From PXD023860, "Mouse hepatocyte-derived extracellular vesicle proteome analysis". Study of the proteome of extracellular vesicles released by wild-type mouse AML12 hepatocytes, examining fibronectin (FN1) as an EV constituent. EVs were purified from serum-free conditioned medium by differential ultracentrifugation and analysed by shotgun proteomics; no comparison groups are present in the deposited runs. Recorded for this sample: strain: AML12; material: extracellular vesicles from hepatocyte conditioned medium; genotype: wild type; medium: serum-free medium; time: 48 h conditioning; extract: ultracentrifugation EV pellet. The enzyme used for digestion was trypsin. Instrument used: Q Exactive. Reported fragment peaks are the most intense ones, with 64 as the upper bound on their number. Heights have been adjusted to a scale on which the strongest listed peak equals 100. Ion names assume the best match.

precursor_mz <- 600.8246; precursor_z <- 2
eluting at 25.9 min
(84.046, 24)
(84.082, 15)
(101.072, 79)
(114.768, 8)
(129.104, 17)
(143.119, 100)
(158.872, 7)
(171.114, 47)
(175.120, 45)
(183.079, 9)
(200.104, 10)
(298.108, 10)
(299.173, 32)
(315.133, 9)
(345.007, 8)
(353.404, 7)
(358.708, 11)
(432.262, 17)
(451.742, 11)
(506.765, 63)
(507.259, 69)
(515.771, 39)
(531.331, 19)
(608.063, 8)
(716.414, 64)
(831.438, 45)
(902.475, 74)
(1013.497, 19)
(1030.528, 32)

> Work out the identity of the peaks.
175.120 y1 +R
432.262 y3 +KE
531.331 y4 +V
716.414 y6 +GQ
358.708 y6^2
831.438 y7 +D
902.475 y8 +A
451.742 y8^2
1030.528 y9 +Q
515.771 y9^2
171.114 b2 +AV
299.173 b3 +Q
1013.497 y9-NH3
506.765 y9-H2O^2
507.259 y9-NH3^2
143.119 a2
200.104 int(QA)
315.133 int(QAD)
84.046 Imm-E-H2O
84.082 Imm-K-NH3
101.072 Imm-Q

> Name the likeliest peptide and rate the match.
1) AVQADGQVKER (firm, 99%)

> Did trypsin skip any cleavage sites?
Missed after K9; count 1.

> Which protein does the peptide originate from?
Programmed cell death 6-interacting protein (Pdcd6ip, Q9WU78), residues 502 to 512.